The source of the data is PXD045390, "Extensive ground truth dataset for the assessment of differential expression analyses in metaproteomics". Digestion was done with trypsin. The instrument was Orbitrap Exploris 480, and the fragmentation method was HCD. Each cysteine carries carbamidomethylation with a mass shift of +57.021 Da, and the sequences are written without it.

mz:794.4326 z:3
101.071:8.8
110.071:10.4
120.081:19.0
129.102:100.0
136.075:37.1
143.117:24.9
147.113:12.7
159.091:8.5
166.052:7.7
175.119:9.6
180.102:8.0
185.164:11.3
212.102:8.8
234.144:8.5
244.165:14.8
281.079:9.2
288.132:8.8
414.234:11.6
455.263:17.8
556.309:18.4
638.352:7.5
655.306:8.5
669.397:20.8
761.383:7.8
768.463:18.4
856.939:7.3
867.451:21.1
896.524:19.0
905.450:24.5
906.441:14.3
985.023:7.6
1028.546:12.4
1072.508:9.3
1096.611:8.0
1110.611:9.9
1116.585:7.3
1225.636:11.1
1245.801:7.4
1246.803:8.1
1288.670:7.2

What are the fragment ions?
147.113 = y1, 244.165 = y2, 455.263 = y4, 556.309 = y5, 669.397 = y6, 768.463 = y7, 896.524 = y8, 1110.611 = y10, 1225.636 = y11, 414.234 = b4, 1028.546 = b9, 856.939 = b15²⁺, 129.102 = y1-H2O, 143.117 = a2, 101.071 = Q immonium, 159.091 = W immonium

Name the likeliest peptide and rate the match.
GIKDWSDLIKDDVQVITPNPK
P(correct): 99%

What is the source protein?
Substrate-binding component of ABC transporter (pRL110374, Q1M612, Rhizobium johnstonii), residues 137 to 157; the same sequence is also encoded elsewhere (other genes: 1).

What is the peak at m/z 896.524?
The identity of the m/z 896.524 peak is y8: the last 8 residues (QVITPNPK), charge 1+.

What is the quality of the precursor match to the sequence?
The computed m/z is 794.4286; the error is therefore +5.1 ppm.

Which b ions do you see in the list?
b4, b9 and b15.